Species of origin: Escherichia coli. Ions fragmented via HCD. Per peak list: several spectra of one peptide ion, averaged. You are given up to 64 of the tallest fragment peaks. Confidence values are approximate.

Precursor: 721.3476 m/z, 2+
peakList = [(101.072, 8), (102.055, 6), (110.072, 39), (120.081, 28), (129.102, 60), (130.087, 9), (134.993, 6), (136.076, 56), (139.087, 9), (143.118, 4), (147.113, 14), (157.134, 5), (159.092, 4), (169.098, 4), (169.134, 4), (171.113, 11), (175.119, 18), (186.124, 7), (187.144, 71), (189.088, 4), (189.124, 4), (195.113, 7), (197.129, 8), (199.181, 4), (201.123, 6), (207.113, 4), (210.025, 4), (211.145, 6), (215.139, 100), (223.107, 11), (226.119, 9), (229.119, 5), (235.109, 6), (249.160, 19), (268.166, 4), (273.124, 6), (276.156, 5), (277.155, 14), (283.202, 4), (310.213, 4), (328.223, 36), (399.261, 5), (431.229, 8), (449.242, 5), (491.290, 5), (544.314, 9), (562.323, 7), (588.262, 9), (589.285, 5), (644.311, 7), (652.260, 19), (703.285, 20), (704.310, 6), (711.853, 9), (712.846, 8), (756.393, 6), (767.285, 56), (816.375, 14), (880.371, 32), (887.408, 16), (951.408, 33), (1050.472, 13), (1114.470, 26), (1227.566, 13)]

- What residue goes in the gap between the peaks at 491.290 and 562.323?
  Between the peaks lies a gap of 71.033, matching alanine (A), for which the residue mass is 71.037.

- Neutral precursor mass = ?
  1440.681 Da, found by subtracting 1.00728 from the m/z and multiplying the difference by 2.

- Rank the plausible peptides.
  1. TLLYAIN[+0.9840]GGM[+15.9949]DEK (0.99)

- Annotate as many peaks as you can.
  147.113 [y1], 276.156 [y2], 652.260 [y6], 767.285 [y7], 880.371 [y8], 951.408 [y9], 1114.470 [y10], 1227.566 [y11], 215.139 [b2], 328.223 [b3], 491.290 [b4], 562.323 [b5], 129.102 [y1-H2O], 130.087 [y1-NH3], 588.262 [y6-CH4SO], 703.285 [y7-CH4SO], 816.375 [y8-CH4SO], 887.408 [y9-CH4SO], 1050.472 [y10-CH4SO], 197.129 [b2-H2O], 310.213 [b3-H2O], 544.314 [b5-H2O], 187.144 [a2], 201.123 [int(IN[+0.9840]-CO)], 207.113 [int(YA-CO)], 229.119 [int(IN[+0.9840])], 235.109 [int(YA)], 249.160 [int(LY-CO)], 277.155 [int(LY)], 102.055 [imm E], 136.076 [imm Y]

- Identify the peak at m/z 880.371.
  The ion y8 gives the peak at m/z 880.371; it corresponds to the last 8 residues (INGGMDEK), charge 1+.

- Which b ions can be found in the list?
  b2, b3, b4 and b5.

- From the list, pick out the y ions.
  y1, y2, y6, y7, y8, y9, y10 and y11.